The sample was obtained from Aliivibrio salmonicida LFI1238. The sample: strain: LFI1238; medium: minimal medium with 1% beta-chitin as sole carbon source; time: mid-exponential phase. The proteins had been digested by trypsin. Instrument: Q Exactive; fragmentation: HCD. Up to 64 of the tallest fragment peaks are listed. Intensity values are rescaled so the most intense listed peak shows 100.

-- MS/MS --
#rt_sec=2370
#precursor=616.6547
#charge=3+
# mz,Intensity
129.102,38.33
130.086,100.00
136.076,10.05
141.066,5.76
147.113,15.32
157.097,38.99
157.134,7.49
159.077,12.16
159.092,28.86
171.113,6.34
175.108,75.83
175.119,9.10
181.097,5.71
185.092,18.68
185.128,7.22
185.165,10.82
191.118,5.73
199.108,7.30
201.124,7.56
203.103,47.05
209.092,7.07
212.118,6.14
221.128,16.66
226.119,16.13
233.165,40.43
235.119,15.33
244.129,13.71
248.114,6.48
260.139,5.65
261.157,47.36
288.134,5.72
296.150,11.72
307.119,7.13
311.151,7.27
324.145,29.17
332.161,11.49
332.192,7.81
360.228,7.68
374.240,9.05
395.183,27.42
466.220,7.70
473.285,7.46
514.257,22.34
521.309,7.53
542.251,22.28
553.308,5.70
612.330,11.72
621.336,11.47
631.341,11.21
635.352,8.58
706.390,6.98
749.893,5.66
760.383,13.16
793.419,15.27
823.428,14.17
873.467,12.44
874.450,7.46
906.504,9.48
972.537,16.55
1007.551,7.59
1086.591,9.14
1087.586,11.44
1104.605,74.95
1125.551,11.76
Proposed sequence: TTFAWHPTISANFLNK
Probability: 99%
Alternative assignments: none in contention
Mods: none
Calculated monoisotopic mass: 1846.9366 Da
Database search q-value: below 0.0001
Species: Aliivibrio salmonicida
Observed mass: 1846.942 Da
Fragment ions:
* 147.113 = y1
* 261.157 = y2
* 374.240 = y3
* 521.309 = y4
* 635.352 = y5
* 706.390 = y6
* 793.419 = y7
* 906.504 = y8
* 1007.551 = y9
* 1104.605 = y10
* 621.336 = y11++
* 749.893 = y13++
* 823.428 = y14++
* 203.103 = b2
* 129.102 = y1-H2O
* 130.086 = y1-NH3
* 244.129 = y2-NH3
* 1086.591 = y10-H2O
* 1087.586 = y10-NH3
* 612.330 = y11-H2O++
* 185.092 = b2-H2O
* 332.161 = b3-H2O
* 175.108 = a2
* 141.066 = SA-H2O internal
* 159.077 = SA internal
* 171.113 = PT-CO internal
* 181.097 = PT-H2O internal
* 199.108 = PT internal
* 201.124 = IS internal
* 235.119 = HP internal
* 296.150 = WH-CO internal
* 324.145 = WH internal
* 395.183 = AWH internal
* 542.251 = FAWH internal
* 159.092 = immonium W